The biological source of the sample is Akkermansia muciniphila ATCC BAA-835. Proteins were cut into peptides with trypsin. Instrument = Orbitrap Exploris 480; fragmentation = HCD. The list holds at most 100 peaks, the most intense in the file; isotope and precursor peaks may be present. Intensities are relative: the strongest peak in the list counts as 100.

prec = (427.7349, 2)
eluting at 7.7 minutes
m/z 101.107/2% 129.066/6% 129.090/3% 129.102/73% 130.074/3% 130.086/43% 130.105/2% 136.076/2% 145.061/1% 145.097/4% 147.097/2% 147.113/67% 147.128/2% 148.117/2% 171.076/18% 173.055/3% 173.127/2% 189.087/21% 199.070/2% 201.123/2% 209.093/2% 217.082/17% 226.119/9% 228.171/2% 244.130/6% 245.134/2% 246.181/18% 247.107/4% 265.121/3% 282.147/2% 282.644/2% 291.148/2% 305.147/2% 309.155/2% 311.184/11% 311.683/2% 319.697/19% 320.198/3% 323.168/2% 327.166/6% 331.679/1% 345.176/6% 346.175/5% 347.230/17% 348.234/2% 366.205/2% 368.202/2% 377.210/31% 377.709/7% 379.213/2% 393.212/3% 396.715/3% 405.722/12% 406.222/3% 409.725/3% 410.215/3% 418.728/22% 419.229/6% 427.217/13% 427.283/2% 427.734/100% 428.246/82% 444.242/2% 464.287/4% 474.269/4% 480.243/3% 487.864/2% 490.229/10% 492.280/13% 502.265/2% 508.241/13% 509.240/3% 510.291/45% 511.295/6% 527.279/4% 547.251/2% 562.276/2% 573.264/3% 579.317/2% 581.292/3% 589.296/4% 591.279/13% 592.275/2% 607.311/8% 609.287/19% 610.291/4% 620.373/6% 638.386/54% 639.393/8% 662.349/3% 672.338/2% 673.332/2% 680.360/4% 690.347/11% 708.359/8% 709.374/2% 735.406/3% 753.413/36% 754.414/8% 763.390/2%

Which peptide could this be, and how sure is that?
TDKYTVK - 99%

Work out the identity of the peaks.
| m/z | ion |
|---|---|
| 147.11 | y1 +K |
| 246.18 | y2 +V |
| 347.23 | y3 +T |
| 510.29 | y4 +Y |
| 638.39 | y5 +K |
| 319.70 | y5++ |
| 753.41 | y6 +D |
| 377.21 | y6++ |
| 217.08 | b2 +TD |
| 345.18 | b3 +K |
| 508.24 | b4 +Y |
| 609.29 | b5 +T |
| 305.15 | b5++ |
| 708.36 | b6 +V |
| 129.10 | y1-H2O |
| 130.09 | y1-NH3 |
| 228.17 | y2-H2O |
| 492.28 | y4-H2O |
| 620.37 | y5-H2O |
| 311.18 | y5-NH3++ |
| 735.41 | y6-H2O |
| 368.20 | y6-H2O++ |
| 199.07 | b2-H2O |
| 327.17 | b3-H2O |
| 490.23 | b4-H2O |
| 591.28 | b5-H2O |
| 690.35 | b6-H2O |
| 189.09 | a2 |
| 480.24 | a4 |
| 581.29 | a5 |
| 680.36 | a6 |
| 418.73 | precursor-H2O++ |
| 427.73 | precursor++ |
| 173.13 | internal-TV-CO |
| 201.12 | internal-TV |
| 244.13 | internal-DK |
| 393.21 | internal-KYT |
| 101.11 | imm. K |
| 136.08 | imm. Y |
| 130.11 | y1-H2O isotope |
| 148.12 | y1 isotope |
| 245.13 | internal-DK isotope |
| 311.68 | y5-NH3++ isotope |
| 320.20 | y5++ isotope |
| 348.23 | y3 isotope |
| 377.71 | y6++ isotope |
| 419.23 | precursor-H2O++ isotope |
| 509.24 | b4 isotope |
| 511.30 | y4 isotope |
| 610.29 | b5 isotope |
| 639.39 | y5 isotope |
| 754.41 | y6 isotope |

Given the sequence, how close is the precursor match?
Since the calculated m/z is 427.7345, the error works out to +0.8 ppm.

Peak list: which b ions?
b2, b3, b4, b5 and b6.